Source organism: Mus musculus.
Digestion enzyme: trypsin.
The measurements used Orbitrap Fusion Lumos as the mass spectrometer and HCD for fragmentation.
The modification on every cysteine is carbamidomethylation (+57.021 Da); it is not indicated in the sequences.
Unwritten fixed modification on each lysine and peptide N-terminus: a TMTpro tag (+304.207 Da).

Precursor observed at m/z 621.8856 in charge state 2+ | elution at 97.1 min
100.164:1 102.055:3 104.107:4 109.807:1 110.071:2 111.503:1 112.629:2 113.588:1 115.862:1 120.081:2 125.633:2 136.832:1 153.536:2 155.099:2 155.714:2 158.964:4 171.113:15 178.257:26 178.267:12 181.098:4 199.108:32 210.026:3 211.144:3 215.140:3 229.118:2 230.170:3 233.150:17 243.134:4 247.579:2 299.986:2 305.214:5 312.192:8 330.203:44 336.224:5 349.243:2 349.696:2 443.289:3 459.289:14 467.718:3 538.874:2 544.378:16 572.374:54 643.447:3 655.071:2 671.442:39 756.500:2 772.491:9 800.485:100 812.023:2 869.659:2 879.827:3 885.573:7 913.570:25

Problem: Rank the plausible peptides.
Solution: PGIVELPTL
Certainty: firm

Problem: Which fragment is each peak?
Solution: 102.055 is imm. E, 171.113 is internal GI, 181.098 is internal PT-H2O, 199.108 is internal PT, 211.144 is internal LP, 215.140 is y2-H2O+, 229.118 is internal VE, 233.150 is y2+, 243.134 is internal EL, 305.214 is intact tag, 312.192 is y3-H2O+, 330.203 is y3+, 443.289 is y4+, 459.289 is b2+, 544.378 is a3+, 572.374 is b3+, 643.447 is a4+, 671.442 is b4+, 772.491 is a5+, 800.485 is b5+, 885.573 is a6+, 913.570 is b6+

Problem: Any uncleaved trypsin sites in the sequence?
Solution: No missed cleavages.